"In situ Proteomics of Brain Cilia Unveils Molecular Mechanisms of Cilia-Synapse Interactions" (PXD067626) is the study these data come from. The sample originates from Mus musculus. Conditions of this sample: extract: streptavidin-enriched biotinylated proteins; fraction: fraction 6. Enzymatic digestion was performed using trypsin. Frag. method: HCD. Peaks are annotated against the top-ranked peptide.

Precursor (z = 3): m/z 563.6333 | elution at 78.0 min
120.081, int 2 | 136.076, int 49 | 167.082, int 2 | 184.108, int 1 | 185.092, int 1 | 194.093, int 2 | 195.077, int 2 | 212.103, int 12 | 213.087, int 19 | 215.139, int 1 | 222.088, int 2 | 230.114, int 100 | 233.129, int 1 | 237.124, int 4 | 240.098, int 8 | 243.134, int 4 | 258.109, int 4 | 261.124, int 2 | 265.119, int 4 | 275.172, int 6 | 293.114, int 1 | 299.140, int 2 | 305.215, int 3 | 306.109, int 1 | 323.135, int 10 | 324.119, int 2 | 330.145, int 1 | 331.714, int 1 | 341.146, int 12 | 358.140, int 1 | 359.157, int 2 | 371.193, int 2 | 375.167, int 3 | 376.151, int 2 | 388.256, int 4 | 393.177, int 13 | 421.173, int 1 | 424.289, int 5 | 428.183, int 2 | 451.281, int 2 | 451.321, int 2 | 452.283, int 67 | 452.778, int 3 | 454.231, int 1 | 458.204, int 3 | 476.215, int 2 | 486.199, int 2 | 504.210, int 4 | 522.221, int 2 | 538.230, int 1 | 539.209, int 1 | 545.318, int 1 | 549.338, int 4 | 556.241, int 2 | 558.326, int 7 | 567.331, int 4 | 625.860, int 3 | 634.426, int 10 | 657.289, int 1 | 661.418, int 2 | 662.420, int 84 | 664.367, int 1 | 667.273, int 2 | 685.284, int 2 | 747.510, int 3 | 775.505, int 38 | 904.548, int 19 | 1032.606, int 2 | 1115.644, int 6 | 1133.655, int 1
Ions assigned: y2+ at 230.114 | y3+ at 393.177 | y4+ at 556.241 | y5+ at 657.289 | b1+ at 452.283 | b2+ at 549.338 | b3+ at 662.420 | b4+ at 775.505 | b5+ at 904.548 | b6+ at 1032.606 | b7+ at 1133.655 | y2-H2O+ at 212.103 | y2-NH3+ at 213.087 | y3-H2O+ at 375.167 | y3-NH3+ at 376.151 | y4-H2O+ at 538.230 | y4-NH3+ at 539.209 | b7-H2O+ at 1115.644 | a1+ at 424.289 | a3+ at 634.426 | a4+ at 747.510 | internal-IE-CO at 215.139 | internal-YP-CO at 233.129 | internal-TY-CO at 237.124 | internal-EQ-H2O at 240.098 | internal-IE at 243.134 | internal-EQ at 258.109 | internal-YP at 261.124 | internal-TY at 265.119 | internal-EQT-H2O at 341.146 | internal-EQT at 359.157 | internal-IEQ at 371.193 | internal-TYY at 428.183 | internal-EQTY at 522.221 | imm F at 120.081 | imm Y at 136.076 | tag ion at 305.215
Call: (tmtpro)-FPLIEQTYYPN
Conf.: secure
Alternative assignments: -
Formula: C75[13C]7H118N14[15N]2O22; Monoisotopic mass: 1687.8782 Da; Precursor mass error: -0.1 ppm; Share of listed intensity explained: 86%; Bonds covered: 9 of 10; Taxon: Mus musculus; Neutral mass: 1687.878 Da; Stretches of unproven order: P10-N11